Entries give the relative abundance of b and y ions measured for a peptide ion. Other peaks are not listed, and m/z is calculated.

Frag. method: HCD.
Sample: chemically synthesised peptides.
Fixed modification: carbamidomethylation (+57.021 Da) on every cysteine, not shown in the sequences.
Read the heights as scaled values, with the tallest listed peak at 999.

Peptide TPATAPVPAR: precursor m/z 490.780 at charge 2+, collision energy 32
175.119	70	y1
199.108	240	b2
270.145	230	b3
270.169	60	y5^2
305.687	20	y6^2
343.209	130	y3
371.193	90	b4
440.256	190	y9^2
442.230	40	b5
442.277	20	y4
539.330	999	y5
610.367	330	y6
711.415	390	y7
782.452	330	y8
879.505	30	y9

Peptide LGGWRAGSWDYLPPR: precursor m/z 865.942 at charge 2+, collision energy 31
171.113	60	b2
175.119	180	y1
228.134	30	b3
272.172	60	y2
369.224	569	y3
414.214	20	b4
482.309	60	y4
543.759	60	b10^2
570.315	120	b5
641.352	30	b6
645.372	999	y5
659.339	20	y11^2
681.833	20	b12^2
760.399	70	y6
780.889	50	y13^2
946.478	40	y7
971.485	20	b9
1033.510	30	y8
1086.512	769	b10
1090.532	150	y9
1161.569	240	y10
1249.575	80	b11
1362.659	310	b12

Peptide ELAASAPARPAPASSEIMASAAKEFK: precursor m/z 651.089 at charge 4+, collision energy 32
147.113	222	y1
243.134	566	b2
294.181	433	y2
314.171	189	b3
347.200	33	y6^2
385.208	55	b4
390.716	89	y7^2
423.224	111	y3
426.235	222	y8^2
491.755	233	y9^2
522.933	55	y15^3
543.277	22	b6
548.297	222	y10^2
551.319	166	y4
602.328	111	b13^2
612.818	55	y11^2
622.356	222	y5
640.330	133	b7
654.675	33	y19^3
656.334	111	y12^2
687.026	621	y20^3
693.393	266	y6
699.850	100	y13^2
710.705	355	y21^3
711.367	222	b8
739.716	710	y22^3
753.881	33	b16^2
763.395	400	y23^3
780.425	721	y7
783.895	122	y15^2
787.074	466	y24^3
851.462	999	y8
867.468	33	b9
867.940	67	y17^2
982.503	921	y9
1030.036	244	y20^2
1065.554	33	y21^2
1095.587	255	y10
1224.629	89	y11
1236.649	44	y25^2
1311.661	33	y12
1377.712	44	b15

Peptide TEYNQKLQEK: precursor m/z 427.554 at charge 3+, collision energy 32
147.113	999	y1
231.098	457	b2
276.155	229	y2
404.214	229	y3
444.251	277	y7^2
503.254	120	b8^2
517.298	626	y4
525.783	710	y8^2
590.304	144	y9^2
645.393	313	y5
773.452	253	y6
887.495	325	y7

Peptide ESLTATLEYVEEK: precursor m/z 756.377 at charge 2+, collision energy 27
147.113	60	y1
217.082	190	b2
276.155	110	y2
330.166	100	b3
405.198	180	y3
431.214	120	b4
502.251	50	b5
504.266	150	y4
505.756	20	y8^2
541.274	20	y9^2
591.798	20	y10^2
603.298	20	b6
648.340	20	y11^2
667.330	300	y5
716.383	20	b7
796.372	460	y6
909.456	480	y7
1010.504	999	y8
1081.541	759	y9
1107.557	10	b10
1182.589	689	y10
1295.673	110	y11
1382.705	10	y12

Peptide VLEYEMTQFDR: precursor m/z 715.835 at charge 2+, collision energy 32
175.119	450	y1
213.160	769	b2
290.146	80	y2
342.202	320	b3
437.214	170	y3
505.266	40	b4
545.237	30	y8^2
565.273	190	y4
634.308	20	b5
666.321	450	y5
797.361	619	y6
866.396	20	b7
926.404	659	y7
1089.467	849	y8
1218.510	999	y9
1331.594	100	y10

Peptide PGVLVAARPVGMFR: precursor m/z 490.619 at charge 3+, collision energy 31
155.081	330	b2
175.119	60	y1
254.150	260	b3
305.163	10	y5^2
367.234	80	b4
382.742	20	b8^2
466.302	20	b5
467.258	50	y8^2
502.777	290	y9^2
510.249	10	y4
552.311	549	y10^2
608.853	749	y11^2
658.387	340	y12^2
686.898	999	y13^2
706.370	80	y6